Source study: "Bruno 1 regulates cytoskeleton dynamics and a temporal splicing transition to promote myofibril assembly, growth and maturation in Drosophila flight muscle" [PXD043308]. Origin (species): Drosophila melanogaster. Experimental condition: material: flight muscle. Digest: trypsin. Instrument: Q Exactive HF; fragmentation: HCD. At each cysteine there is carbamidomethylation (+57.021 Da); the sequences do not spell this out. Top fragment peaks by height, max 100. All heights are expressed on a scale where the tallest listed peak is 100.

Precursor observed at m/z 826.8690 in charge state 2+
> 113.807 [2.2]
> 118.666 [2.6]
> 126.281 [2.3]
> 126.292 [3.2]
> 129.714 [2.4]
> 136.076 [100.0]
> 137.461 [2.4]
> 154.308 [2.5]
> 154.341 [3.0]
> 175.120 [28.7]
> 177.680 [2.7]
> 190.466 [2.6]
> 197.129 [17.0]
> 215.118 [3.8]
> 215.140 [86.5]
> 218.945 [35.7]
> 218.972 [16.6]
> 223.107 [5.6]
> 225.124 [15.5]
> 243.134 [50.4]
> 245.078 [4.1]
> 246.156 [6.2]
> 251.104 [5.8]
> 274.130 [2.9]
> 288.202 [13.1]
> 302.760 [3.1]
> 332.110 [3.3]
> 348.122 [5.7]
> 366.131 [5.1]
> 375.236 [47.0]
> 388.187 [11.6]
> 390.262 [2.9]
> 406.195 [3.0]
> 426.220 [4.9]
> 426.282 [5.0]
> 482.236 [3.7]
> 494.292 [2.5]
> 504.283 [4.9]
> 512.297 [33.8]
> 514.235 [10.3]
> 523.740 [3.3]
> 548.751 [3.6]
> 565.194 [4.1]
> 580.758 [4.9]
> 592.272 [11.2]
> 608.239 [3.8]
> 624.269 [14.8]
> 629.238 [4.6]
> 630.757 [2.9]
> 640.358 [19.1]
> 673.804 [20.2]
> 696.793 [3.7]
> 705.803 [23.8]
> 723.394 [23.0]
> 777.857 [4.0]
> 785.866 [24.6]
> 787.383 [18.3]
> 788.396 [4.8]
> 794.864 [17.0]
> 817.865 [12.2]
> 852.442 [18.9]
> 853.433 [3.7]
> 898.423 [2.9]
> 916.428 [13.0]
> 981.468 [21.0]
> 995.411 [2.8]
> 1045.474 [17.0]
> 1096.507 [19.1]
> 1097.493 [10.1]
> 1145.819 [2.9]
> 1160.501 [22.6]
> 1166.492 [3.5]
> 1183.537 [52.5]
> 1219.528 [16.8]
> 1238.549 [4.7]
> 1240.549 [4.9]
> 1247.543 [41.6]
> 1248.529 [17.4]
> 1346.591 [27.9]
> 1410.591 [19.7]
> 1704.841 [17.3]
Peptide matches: {"ELYSDEEM[Oxidation]QHSLR": "99%"}
Mods: oxidation on M8
Molecular formula: C68H105N19O27S
Explained intensity: 73%
Bond coverage: 11 of 12
Precursor neutral mass: 1651.723 Da
Marked peaks: 175.120 [y1], 288.202 [y2], 375.236 [y3], 512.297 [y4], 640.358 [y5], 787.383 [y6], 916.428 [y7], 1045.474 [y8], 1160.501 [y9], 580.758 [y9^2], 1247.543 [y10], 624.269 [y10^2], 1410.591 [y11], 705.803 [y11^2], 243.134 [b2], 406.195 [b3], 494.292 [y4-H2O], 723.394 [y6-CH4SO], 898.423 [y7-H2O], 514.235 [y8-H2O^2], 1096.507 [y9-CH4SO], 548.751 [y9-CH4SO^2], 1183.537 [y10-CH4SO], 592.272 [y10-CH4SO^2], 1346.591 [y11-CH4SO], 673.804 [y11-CH4SO^2], 696.793 [y11-H2O^2], 225.124 [b2-H2O], 388.187 [b3-H2O], 630.757 [b10-H2O^2], 215.140 [a2], 794.864 [precursor-CH4SO^2], 817.865 [precursor-H2O^2], 223.107 [internal YS-CO], 245.078 [internal DE], 251.104 [internal YS], 332.110 [internal SDE], 348.122 [internal YSD-H2O], 366.131 [internal YSD], 136.076 [immonium Y]